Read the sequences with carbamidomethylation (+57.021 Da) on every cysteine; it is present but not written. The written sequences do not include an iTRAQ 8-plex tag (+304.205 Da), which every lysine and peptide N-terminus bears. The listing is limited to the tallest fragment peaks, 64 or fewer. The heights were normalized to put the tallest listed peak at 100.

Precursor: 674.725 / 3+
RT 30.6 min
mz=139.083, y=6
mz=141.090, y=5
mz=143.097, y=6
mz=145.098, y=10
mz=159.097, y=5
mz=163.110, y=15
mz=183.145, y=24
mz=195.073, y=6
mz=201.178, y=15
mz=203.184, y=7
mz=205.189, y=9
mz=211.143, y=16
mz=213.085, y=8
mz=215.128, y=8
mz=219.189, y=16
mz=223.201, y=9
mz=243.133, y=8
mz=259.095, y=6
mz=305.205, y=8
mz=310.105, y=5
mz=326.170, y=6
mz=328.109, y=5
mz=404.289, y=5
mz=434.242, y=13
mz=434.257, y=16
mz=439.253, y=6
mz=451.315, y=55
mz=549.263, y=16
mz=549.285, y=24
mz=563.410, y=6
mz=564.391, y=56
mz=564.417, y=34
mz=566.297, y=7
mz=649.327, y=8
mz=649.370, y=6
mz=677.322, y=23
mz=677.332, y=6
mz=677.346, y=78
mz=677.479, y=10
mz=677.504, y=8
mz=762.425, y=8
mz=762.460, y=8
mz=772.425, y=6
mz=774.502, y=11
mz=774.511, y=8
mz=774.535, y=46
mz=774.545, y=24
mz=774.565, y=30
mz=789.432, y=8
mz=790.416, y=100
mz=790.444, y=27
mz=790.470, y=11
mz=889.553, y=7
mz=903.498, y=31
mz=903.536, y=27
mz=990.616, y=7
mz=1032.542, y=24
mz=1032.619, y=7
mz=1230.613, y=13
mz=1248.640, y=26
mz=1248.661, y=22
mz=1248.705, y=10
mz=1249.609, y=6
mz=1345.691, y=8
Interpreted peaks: y1 +K (451.315), y2 +L (564.391), y3 +I (677.479), y4 +P (774.535), y5 +D (889.553), y6 +T (990.616), b1 +E (434.257), b2 +D (549.285), b3 +Q (677.346), b4 +L (790.416), b5 +L (903.498), b6 +E (1032.542), b8 +TD (1248.640), b9 +P (1345.691), b4-H2O (772.425), b8-H2O (1230.613), a4 (762.425), int PI (211.143), int DP (213.085), int LE (243.133), int DPI (326.170), int DPIL (439.253)
Best hit: EDQLLETDPILK - 0.99
PTMs: only the fixed ones; Molecular formula: C76[13C]14H152N20[15N]2O29; Backbone bonds with an ion: 11 of 11; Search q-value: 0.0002

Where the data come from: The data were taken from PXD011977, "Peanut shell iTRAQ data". organism=Arachis hypogaea. Experimental condition: run type: fraction series; material: shell; extract: high-pH reversed-phase peptide fraction; itraq channels: mixed treatment conditions. The digestion used trypsin. Analysis was carried out on TripleTOF 5600.